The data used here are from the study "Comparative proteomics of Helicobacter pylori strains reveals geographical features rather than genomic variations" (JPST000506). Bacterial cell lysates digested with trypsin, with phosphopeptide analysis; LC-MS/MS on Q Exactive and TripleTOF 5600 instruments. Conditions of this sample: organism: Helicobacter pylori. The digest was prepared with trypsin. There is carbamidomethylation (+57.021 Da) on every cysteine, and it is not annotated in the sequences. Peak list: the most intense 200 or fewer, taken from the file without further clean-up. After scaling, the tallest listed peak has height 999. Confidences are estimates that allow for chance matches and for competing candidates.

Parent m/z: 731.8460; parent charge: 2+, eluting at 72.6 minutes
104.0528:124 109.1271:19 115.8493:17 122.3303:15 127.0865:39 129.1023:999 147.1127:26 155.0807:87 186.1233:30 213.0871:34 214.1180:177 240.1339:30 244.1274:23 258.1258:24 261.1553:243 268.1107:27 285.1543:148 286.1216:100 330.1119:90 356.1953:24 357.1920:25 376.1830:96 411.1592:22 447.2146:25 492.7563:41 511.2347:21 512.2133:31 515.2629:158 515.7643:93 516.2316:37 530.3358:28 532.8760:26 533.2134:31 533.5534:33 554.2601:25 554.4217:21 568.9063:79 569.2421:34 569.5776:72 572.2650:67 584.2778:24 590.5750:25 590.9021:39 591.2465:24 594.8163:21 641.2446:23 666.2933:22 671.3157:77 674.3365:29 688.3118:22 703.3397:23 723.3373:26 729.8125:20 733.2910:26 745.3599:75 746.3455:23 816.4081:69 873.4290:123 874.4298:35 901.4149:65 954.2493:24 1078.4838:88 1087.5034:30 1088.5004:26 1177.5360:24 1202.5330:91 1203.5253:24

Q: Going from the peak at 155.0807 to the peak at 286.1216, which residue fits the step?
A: A gap of 131.0409 fits methionine (M), residue mass 131.0405.

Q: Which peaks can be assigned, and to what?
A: 147.1127 y1, 261.1553 y2, 376.1830 y3, 447.2146 y4, 584.2778 y5, 671.3157 y6, 511.2347 y9^2, 1078.4838 y10, 703.3397 y13^2, 155.0807 b2, 286.1216 b3, 1087.5034 b11, 1202.5330 b12, 129.1023 y1-H2O, 244.1274 y2-NH3, 268.1107 b3-H2O, 127.0865 a2, 258.1258 a3, 723.3373 precursor-NH3^2, 411.1592 int SHAN[+0.9840], 104.0528 Imm-M, 1088.5004 b11 13C

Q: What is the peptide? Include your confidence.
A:
1. GPMVGNHVSHAN[+0.9840]NK, probability 0.99

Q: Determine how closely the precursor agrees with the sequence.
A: Compared with the calculated m/z (731.8464), the error amounts to -0.6 ppm.

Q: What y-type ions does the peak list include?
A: y1, y2, y3, y4, y5, y6, y9, y10 and y13.